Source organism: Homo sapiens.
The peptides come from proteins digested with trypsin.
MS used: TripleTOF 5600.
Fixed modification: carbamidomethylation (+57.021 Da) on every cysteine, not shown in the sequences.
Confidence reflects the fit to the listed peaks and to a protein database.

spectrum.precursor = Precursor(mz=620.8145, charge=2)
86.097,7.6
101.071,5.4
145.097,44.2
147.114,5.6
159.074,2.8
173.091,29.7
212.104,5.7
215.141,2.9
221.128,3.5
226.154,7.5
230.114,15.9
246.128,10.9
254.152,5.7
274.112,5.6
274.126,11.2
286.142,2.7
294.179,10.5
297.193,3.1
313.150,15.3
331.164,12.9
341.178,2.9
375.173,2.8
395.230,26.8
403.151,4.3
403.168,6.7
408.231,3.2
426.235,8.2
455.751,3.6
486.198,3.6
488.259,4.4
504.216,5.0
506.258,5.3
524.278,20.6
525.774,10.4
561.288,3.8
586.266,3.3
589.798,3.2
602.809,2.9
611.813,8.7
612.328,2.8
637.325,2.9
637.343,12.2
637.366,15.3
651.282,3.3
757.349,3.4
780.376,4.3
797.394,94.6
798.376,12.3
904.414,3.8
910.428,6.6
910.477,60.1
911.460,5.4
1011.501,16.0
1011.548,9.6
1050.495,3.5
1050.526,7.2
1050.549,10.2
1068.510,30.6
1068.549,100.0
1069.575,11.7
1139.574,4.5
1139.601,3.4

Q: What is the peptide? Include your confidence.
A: TAGTICLETFK (confidence 0.99)

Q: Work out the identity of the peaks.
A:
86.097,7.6 [imm L/I]
101.071,5.4 [?]
145.097,44.2 [a2]
147.114,5.6 [y1]
159.074,2.8 [?]
173.091,29.7 [b2]
212.104,5.7 [b3-H2O]
215.141,2.9 [int(TI)]
221.128,3.5 [?]
226.154,7.5 [?]
230.114,15.9 [b3]
246.128,10.9 [int(IC-CO)]
254.152,5.7 [?]
274.112,5.6 [?]
274.126,11.2 [int(IC)]
286.142,2.7 [?]
294.179,10.5 [y2]
297.193,3.1 [?]
313.150,15.3 [b4-H2O]
331.164,12.9 [b4]
341.178,2.9 [?]
375.173,2.8 [int(TIC)]
395.230,26.8 [y3]
403.151,4.3 [?]
403.168,6.7 [int(CLE)]
408.231,3.2 [?]
426.235,8.2 [b5-H2O]
455.751,3.6 [?]
486.198,3.6 [?]
488.259,4.4 [int(TICL)]
504.216,5.0 [int(CLET)]
506.258,5.3 [y8++]
524.278,20.6 [y4]
525.774,10.4 [y9-H2O++]
561.288,3.8 [y10-H2O++]
586.266,3.3 [b6-H2O]
589.798,3.2 [?]
602.809,2.9 [?]
611.813,8.7 [precursor-H2O++]
612.328,2.8 [?]
637.325,2.9 [?]
637.343,12.2 [?]
637.366,15.3 [y5]
651.282,3.3 [?]
757.349,3.4 [?]
780.376,4.3 [?]
797.394,94.6 [y6]
798.376,12.3 [?]
904.414,3.8 [?]
910.428,6.6 [?]
910.477,60.1 [y7]
911.460,5.4 [?]
1011.501,16.0 [y8]
1011.548,9.6 [?]
1050.495,3.5 [?]
1050.526,7.2 [y9-H2O]
1050.549,10.2 [?]
1068.510,30.6 [?]
1068.549,100.0 [y9]
1069.575,11.7 [?]
1139.574,4.5 [y10]
1139.601,3.4 [?]

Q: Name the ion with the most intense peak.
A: The peak at m/z 1068.549 comes from y9, that is, the last 9 residues (GTICLETFK), charge 1+.